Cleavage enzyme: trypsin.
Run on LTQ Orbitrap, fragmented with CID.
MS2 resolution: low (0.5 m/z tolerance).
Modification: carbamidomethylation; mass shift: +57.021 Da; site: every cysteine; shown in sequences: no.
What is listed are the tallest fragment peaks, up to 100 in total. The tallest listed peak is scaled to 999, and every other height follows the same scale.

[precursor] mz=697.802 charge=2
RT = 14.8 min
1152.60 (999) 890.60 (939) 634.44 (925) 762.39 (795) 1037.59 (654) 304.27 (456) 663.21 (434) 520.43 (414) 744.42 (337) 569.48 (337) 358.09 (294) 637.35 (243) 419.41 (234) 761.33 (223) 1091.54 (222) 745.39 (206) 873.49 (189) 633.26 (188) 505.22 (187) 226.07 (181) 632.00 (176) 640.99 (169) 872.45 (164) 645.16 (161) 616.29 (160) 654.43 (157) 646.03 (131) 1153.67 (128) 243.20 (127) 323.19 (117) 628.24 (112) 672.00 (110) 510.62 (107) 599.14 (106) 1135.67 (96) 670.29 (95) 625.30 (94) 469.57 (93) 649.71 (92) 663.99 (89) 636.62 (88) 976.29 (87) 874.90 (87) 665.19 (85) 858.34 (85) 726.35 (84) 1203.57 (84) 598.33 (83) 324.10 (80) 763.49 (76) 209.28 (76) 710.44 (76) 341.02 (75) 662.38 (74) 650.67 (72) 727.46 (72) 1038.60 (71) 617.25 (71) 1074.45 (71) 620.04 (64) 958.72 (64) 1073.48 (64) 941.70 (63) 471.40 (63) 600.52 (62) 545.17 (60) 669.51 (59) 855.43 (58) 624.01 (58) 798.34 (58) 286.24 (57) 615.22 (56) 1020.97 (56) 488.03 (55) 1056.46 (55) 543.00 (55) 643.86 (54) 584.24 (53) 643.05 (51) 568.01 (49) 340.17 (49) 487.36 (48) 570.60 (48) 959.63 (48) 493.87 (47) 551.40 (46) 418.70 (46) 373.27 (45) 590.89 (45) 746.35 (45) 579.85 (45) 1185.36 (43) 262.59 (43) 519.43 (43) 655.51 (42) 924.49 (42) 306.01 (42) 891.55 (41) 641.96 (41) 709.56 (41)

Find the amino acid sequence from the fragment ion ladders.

A precursor at m/z 697.802 with charge 2+ means a neutral mass of 1393.589 Da.

Beginning at water plus a proton (19.018), read the y ions from the C-terminus:
y2 304.27: +285.25 = tentatively E + R, or V + W, order unknown
y3 419.41: +115.14 = D
y4 520.43: +101.02 = T
y5 634.44: +114.01 = N
y6 762.39: +127.95 = K/Q
y7 890.60: +128.21 = K/Q
y8 1037.59: +146.99 = F
y9 1152.60: +115.01 = D
From the end of the y ladder to the whole peptide (MH+): 242.00 = tentatively E + L/I, or K/Q + N, order unknown

b series, read from the N-terminus, beginning at a proton (1.007):
b2 243.20: +242.19 = tentatively E + L/I, or K/Q + N, order unknown
b3 358.09: +114.89 = D
b4 505.22: +147.13 = F
b5 633.26: +128.04 = K/Q
b6 761.33: +128.07 = K/Q
b? 1091.54: +330.21 = a gap of unknown composition
Remaining mass between the last b ion and MH+ - H2O: 285.05 = tentatively E + R, or V + W, order unknown

Reading, N- to C-terminus: (242.19 Da)DF(K/Q)(K/Q)NTD(285.25 Da) (unresolved stretches are given as masses).

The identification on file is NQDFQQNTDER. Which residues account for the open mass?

242.19 Da is NQ, whose residues add up to 242.102.
285.25 Da is ER, whose residues add up to 285.144.
Calculated mass 1393.586 Da; observed 1393.589 Da.

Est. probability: 0.99
Marked peaks: 226.07 [b2-17] | 243.20 [b2] | 286.24 [y2-18] | 304.27 [y2] | 340.17 [b3-18] | 358.09 [b3] | 419.41 [y3] | 487.36 [b4-18] | 505.22 [b4] | 520.43 [y4] | 616.29 [b5-17 or y5-18] | 633.26 [b5] | 634.44 [y5] | 640.99 [y10(2+)] | 744.42 [b6-17 or y6-18] | 761.33 [b6] | 762.39 [y6] | 763.49 [y6+i] | 858.34 [b7-17] | 872.45 [y7-18] | 873.49 [y7-17] | 890.60 [y7] | 891.55 [y7+i] | 1037.59 [y8] | 1038.60 [y8+i] | 1073.48 [b9-18] | 1074.45 [b9-17] | 1091.54 [b9] | 1152.60 [y9] | 1153.67 [y9+i] | 1203.57 [b10-17]